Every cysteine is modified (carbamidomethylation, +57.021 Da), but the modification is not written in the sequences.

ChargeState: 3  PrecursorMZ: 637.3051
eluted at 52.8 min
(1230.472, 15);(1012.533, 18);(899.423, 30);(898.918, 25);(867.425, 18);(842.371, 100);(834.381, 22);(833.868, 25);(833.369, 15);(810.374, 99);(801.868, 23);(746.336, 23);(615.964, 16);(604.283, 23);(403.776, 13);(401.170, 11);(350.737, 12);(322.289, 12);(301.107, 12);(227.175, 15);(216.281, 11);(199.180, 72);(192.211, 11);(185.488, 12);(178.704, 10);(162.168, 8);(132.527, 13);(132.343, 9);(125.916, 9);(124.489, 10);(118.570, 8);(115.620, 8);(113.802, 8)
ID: LIQERGWEFM[+15.9949]WNER (fairly confident)
Precursor error: -0.3 ppm
Intensity explained: 59%
Bonds covered: 4 of 13
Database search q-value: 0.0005
Stretches of unproven order: Q3-E8, F9-M10, W11-R14
Matched peaks: 604.283 [y4] | 842.371 [y12^2] | 898.918 [y13^2] | 227.175 [b2] | 1012.533 [b8] | 810.374 [y12-CH4SO^2] | 833.369 [y12-H2O^2] | 833.868 [y12-NH3^2] | 199.180 [a2] | 899.423 [y13^2+i]

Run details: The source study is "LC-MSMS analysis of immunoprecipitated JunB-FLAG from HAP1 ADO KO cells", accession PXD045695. The sample derives from Homo sapiens. The sample: strain: HAP1; material: cells; genotype: ADO knockout, transfected with JUNB-FLAG plasmid; health: chronic myelogenous leukemia derived cell line; treatment: non-targeting control siRNA; dose: 25 nM siRNA; medium: IMDM; extract: JUNB-FLAG immunoprecipitation (Flag-Trap), Arg-C digest. Mass spectrometer: Orbitrap Eclipse. Fragmentation method: HCD.